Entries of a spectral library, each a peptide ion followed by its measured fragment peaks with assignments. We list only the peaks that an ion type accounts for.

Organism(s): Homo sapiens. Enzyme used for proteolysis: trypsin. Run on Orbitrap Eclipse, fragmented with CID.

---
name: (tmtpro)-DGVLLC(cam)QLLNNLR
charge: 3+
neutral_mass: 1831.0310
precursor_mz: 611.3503
productMz: [499.278,516.293,576.336,629.373,689.422,802.491,853.495,870.523,962.523,1030.552,1090.573]
h: [17,100,24,96,65,65,7,21,12,16,11]
assignment: ["y4-NH3","y4","b3","y5","b4","b5","y7-NH3","y7","b6","y8","b7"]
Posterior probability: 0.99